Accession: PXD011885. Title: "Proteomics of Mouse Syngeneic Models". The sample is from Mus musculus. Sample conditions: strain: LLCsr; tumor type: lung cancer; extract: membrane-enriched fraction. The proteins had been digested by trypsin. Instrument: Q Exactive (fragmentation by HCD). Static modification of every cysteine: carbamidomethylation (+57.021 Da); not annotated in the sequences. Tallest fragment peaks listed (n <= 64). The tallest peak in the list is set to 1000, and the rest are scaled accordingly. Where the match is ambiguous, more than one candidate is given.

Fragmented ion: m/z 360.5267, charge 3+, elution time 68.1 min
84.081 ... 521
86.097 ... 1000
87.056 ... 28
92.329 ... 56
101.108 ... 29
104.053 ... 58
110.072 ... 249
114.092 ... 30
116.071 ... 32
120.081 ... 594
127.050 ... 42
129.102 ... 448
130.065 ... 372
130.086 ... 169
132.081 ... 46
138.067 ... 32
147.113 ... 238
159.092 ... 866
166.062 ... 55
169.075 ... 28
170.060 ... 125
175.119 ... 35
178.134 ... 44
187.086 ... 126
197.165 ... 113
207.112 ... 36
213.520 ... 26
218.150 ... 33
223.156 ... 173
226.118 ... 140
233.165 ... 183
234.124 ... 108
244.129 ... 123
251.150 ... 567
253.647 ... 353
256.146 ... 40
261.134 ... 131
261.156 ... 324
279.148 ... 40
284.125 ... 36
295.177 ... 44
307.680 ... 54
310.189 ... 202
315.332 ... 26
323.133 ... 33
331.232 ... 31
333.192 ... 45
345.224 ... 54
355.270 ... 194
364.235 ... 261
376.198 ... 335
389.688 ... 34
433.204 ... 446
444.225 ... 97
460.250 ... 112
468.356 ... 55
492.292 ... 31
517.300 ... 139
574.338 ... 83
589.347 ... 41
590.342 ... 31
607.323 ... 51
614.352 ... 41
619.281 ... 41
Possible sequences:
1. LHIPWGDNK 0.99
Share of listed intensity explained: 54% | Bonds covered: 6 of 8 | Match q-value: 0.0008 | Protein: Guanine nucleotide-binding protein subunit alpha-13 (Gna13, P27601) | Species: Mus musculus | Measured neutral mass: 1078.558 Da
Fragment annotation:
84.081 ... 521 "K-NH3 immonium"
86.097 ... 1000 "L/I immonium"
87.056 ... 28 "N immonium"
92.329 ... 56 "none"
101.108 ... 29 "K immonium"
104.053 ... 58 "none"
110.072 ... 249 "H immonium"
114.092 ... 30 "none"
116.071 ... 32 "none"
120.081 ... 594 "none"
127.050 ... 42 "none"
129.102 ... 448 "y_1-H2O"
130.065 ... 372 "none"
130.086 ... 169 "y_1-NH3"
132.081 ... 46 "none"
138.067 ... 32 "none"
147.113 ... 238 "y_1"
159.092 ... 866 "W immonium"
166.062 ... 55 "none"
169.075 ... 28 "none"
170.060 ... 125 "none"
175.119 ... 35 "none"
178.134 ... 44 "none"
187.086 ... 126 "none"
197.165 ... 113 "none"
207.112 ... 36 "none"
213.520 ... 26 "none"
218.150 ... 33 "none"
223.156 ... 173 "a_2"
226.118 ... 140 "none"
233.165 ... 183 "none"
234.124 ... 108 "none"
244.129 ... 123 "y_2-NH3"
251.150 ... 567 "b_2"
253.647 ... 353 "none"
256.146 ... 40 "none"
261.134 ... 131 "none"
261.156 ... 324 "y_2"
279.148 ... 40 "none"
284.125 ... 36 "none"
295.177 ... 44 "none"
307.680 ... 54 "none"
310.189 ... 202 "none"
315.332 ... 26 "none"
323.133 ... 33 "none"
331.232 ... 31 "none"
333.192 ... 45 "none"
345.224 ... 54 "none"
355.270 ... 194 "none"
364.235 ... 261 "b_3"
376.198 ... 335 "none"
389.688 ... 34 "none"
433.204 ... 446 "y_4"
444.225 ... 97 "none"
460.250 ... 112 "none"
468.356 ... 55 "none"
492.292 ... 31 "none"
517.300 ... 139 "none"
574.338 ... 83 "none"
589.347 ... 41 "none"
590.342 ... 31 "none"
607.323 ... 51 "none"
614.352 ... 41 "none"
619.281 ... 41 "y_5"